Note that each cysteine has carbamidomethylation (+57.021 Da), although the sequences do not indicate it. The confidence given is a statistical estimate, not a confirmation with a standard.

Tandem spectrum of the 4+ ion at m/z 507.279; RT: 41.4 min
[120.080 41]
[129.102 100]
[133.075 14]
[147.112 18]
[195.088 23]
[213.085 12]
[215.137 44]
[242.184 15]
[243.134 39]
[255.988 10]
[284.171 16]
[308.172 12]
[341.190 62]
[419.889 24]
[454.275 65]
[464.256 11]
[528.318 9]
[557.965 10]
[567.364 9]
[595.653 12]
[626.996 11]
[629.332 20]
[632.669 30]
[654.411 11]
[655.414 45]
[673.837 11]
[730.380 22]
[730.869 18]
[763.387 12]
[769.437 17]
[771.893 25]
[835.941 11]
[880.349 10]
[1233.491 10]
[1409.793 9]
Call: IELKGIDFKEDGNILGHK
Confidence: 99%
PTMs: none | Theoretical neutral mass: 2025.0895 Da | Explained intensity: 72% | Cleavages seen: 10 of 17 | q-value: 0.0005 | Protein: Green fluorescent protein (GFP, P42212)
Identified fragments:
immonium F: 120.08
y1-H2O: 129.10
y1: 147.11
int(GH): 195.09
a2: 215.14
int(LK): 242.18
b2: 243.13
y2: 284.17
int(LGH): 308.17
y3: 341.19
y11^3: 419.89
y4: 454.28
y5: 567.36
y11^2: 629.33
b6: 654.41
b13^2: 730.38
y14-NH3^2: 763.39
b7: 769.44
y14^2: 771.89
y15^2: 835.94

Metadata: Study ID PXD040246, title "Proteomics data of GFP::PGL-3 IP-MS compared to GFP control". The sample derives from Caenorhabditis elegans. Proteins were subjected to digestion with trypsin. Which instrument and fragmentation? Orbitrap Exploris 480 and HCD.